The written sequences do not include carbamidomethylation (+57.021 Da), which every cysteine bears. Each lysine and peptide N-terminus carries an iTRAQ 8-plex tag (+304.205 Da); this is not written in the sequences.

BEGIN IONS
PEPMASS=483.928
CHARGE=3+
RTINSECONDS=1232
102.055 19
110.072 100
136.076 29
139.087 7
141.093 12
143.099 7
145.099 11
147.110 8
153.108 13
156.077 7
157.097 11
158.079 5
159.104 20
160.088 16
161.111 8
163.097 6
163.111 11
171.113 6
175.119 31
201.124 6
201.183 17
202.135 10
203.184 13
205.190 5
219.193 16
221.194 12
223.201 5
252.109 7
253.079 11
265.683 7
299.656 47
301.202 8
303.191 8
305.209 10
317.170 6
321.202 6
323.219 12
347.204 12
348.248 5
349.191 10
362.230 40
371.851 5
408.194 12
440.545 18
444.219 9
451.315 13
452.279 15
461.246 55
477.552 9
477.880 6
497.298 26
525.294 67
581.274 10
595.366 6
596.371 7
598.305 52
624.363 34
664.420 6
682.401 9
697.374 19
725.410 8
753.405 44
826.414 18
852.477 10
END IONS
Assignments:
ion	m/z
y1	175.119
y3	347.204
y4	461.246
y5	598.305
y5++	299.656
y6	697.374
y6++	349.191
y7	826.414
b1	362.230
b2	525.294
b3	624.363
b4	753.405
b5	852.477
y4-NH3	444.219
y5-NH3	581.274
a2	497.298
a3	596.371
a4	725.410
int HN	252.109
immonium E	102.055
immonium H	110.072
immonium Y	136.076
Rank 1: GYVEVHNTAR
Estimated probability: 99%
Chemical formula: C56[13C]7H100N19[15N]O19
Calculated mass: 1448.7679 Da
Taxon: Penaeus vannamei
Specificity: one end was not made by the enzyme
Order not fixed by the main ion series: T8-A9

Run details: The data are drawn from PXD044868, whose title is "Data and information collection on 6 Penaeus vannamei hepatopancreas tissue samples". Organism of origin: Penaeus vannamei. Digest: trypsin. The measurements were made on Q Exactive HF.